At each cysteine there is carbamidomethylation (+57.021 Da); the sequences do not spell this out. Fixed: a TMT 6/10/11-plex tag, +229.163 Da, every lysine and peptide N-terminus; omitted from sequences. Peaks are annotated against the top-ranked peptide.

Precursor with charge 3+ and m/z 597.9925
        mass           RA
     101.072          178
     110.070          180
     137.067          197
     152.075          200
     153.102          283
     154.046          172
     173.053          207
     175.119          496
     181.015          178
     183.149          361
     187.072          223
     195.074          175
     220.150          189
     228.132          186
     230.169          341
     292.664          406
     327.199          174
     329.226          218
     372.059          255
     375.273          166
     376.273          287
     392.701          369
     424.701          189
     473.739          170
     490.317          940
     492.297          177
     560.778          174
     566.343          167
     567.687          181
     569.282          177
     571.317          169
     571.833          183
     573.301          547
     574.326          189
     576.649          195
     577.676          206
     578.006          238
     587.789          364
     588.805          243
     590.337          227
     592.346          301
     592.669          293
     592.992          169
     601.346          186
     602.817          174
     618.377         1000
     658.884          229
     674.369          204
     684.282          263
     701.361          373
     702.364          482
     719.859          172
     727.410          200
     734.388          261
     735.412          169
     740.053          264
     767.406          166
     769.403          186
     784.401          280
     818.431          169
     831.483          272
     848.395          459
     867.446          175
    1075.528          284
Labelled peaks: 376.27: y1, 490.32: y2, 618.38: y3, 831.48: y5, 573.30: b3, 701.36: b4, 848.40: b5, 1075.53: b7, 601.35: y3-NH3, 784.40: b5-CH4SO, 327.20: LNV internal, 101.07: Q immonium, 230.17: whole tag
Leading candidate: VDEQM(ox)LNVQNK
How sure: 99%
Modifications: oxidation on M5; Elemental formula: C70[13C]8H132N18[15N]2O25S; Precursor mass error: -2.5 ppm; Intensity explained: 31%; Backbone bonds with an ion: 8 of 10; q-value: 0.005; Protein: Tubulin beta chain (HaLaN_21930, A0A699ZQE8); Observed mass: 1790.956 Da; Peptide ends: one end was not made by the enzyme; Order not fixed by the main ion series: V1-E3

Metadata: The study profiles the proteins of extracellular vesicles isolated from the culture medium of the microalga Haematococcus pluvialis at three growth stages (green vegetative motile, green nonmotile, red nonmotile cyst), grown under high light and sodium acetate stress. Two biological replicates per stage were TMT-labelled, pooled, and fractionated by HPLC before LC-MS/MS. The sample was digested using trypsin.